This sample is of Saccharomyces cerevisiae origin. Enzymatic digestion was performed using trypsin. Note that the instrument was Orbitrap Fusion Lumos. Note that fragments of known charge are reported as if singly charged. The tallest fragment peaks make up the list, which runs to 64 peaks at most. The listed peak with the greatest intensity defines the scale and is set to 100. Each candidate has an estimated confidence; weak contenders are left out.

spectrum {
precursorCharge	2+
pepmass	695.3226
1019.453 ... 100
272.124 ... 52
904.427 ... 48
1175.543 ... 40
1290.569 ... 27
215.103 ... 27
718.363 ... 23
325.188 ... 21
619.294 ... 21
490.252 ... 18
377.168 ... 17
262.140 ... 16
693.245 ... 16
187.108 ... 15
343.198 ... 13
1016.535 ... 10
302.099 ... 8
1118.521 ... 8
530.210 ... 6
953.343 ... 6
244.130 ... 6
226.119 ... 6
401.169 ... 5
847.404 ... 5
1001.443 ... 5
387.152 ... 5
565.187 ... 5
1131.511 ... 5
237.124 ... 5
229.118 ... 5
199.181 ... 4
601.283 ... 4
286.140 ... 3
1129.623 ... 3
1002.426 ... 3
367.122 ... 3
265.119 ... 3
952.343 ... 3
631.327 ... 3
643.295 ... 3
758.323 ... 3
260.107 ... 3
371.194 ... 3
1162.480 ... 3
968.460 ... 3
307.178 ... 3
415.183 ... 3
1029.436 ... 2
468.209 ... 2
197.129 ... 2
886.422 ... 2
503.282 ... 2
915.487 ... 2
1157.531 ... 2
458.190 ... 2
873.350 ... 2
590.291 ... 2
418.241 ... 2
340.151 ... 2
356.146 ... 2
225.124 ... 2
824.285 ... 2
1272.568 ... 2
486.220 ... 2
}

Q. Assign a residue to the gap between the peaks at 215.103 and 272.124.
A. Subtraction gives 57.021, which matches the residue mass of glycine (G) (57.021).

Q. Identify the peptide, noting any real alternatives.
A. VDGVDGEVELDDK 0.99

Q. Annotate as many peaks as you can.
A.
187.108,a2
215.103,b2
229.118,internal EV
244.130,a3
262.140,y2
272.124,b3
286.140,internal GEV
302.099,internal DGE
343.198,a4
371.194,b4
377.168,y3
387.152,internal DGVD
401.169,internal VDGE
415.183,internal GEVE
468.209,b5-H2O
486.220,b5
490.252,y4
601.283,y5-H2O
619.294,y5
718.363,y6
847.404,y7
886.422,y8-H2O
904.427,y8
1001.443,y9-H2O
1002.426,y9-NH3
1019.453,y9
1118.521,y10
1157.531,y11-H2O
1175.543,y11
1272.568,y12-H2O
1290.569,y12

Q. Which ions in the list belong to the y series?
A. y2, y3, y4, y5, y6, y7, y8, y9, y10, y11 and y12.